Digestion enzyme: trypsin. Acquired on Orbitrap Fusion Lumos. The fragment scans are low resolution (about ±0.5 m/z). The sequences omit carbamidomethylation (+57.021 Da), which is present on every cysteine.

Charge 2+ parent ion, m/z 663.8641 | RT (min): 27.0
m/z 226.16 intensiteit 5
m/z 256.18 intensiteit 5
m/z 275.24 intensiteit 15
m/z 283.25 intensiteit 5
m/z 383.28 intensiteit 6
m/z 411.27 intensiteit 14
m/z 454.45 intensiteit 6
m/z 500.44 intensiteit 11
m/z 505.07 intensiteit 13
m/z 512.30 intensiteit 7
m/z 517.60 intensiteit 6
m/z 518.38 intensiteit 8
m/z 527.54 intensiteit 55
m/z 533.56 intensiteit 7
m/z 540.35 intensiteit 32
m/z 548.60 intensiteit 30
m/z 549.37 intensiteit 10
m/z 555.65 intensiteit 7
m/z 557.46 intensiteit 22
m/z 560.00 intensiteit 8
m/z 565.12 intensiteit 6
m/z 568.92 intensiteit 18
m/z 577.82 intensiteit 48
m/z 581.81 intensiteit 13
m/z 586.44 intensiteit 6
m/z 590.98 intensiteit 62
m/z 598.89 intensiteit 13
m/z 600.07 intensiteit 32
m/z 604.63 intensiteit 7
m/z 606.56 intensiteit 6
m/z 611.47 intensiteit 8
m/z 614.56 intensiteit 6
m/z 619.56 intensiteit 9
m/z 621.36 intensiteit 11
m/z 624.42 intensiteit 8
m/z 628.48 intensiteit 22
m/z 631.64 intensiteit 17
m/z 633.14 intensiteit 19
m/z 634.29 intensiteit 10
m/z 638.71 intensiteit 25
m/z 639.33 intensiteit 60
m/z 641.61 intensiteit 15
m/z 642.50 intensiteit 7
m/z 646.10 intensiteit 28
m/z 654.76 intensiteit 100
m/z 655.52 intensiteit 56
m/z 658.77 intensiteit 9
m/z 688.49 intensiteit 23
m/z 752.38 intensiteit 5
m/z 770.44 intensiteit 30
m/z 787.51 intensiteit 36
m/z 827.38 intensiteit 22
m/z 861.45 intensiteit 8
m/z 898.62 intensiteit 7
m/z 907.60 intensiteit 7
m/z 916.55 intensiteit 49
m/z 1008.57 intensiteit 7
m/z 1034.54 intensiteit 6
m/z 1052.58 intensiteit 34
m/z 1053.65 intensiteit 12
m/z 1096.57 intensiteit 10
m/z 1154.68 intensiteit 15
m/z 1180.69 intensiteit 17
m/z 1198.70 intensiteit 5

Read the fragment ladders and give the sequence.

With a charge of 2+, the precursor at m/z 663.8641 amounts to 1325.714 Da as a neutral molecule.

Stepping through the y ions from the C-terminus, beginning from water plus a proton (19.018):
y2 275.24: +256.22 = maybe K/Q + K/Q
y4 500.44: +225.20 = perhaps K/Q + P (order unknown)
y5 557.46: +57.02 = G
y6 688.49: +131.03 = M
y7 787.51: +99.02 = V
y8 916.55: +129.04 = E
y9 1053.65: +137.10 = H
y10 1154.68: +101.03 = T
Final y -> MH+: 172.04 = perhaps A + T, or D + G (order unknown)

b series, N-terminal residue first, counted from a proton (1.007):
b(n) 411.27: +410.26 = unidentified residues
b(n) 540.35: +129.08 = E
b(n) 639.33: +98.98 = V
b(n) 770.44: +131.11 = M
b(n) 827.38: +56.94 = G
b(n) 1052.58: +225.20 = perhaps K/Q + P (order unknown)
b(n) 1180.69: +128.11 = K/Q
Mass difference, last b ion to MH+ minus H2O: 128.02 = K/Q

Reading, N- to C-terminus: [gap 172.04]THEVMG[gap 225.20](K/Q)(K/Q) (unresolved stretches are given as masses).

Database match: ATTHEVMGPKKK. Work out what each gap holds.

The gap of 172.04 is AT, calculated 172.085.
The gap of 225.20 is PK, calculated 225.148.
Peptide mass: 1325.713 Da (calculated).

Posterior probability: 0.99
Peak labels:
256.18	b3-H2O+
275.24	y2+
383.28	a4+
411.27	b4+
500.44	y4+
512.30	a5+
527.54	y9++
540.35	b5+
557.46	y5+
568.92	y10-H2O++
577.82	y10++
590.98	b11++
611.47	a6+
619.56	y11-H2O++
621.36	b6-H2O+
628.48	y11++
639.33	b6+
654.76	precursor-H2O++
688.49	y6+
752.38	b7-H2O+
770.44	b7+
787.51	y7+
827.38	b8+
898.62	y8-H2O+
916.55	y8+
1034.54	b10-H2O+
1052.58	b10+
1053.65	y9+
1154.68	y10+
1180.69	b11+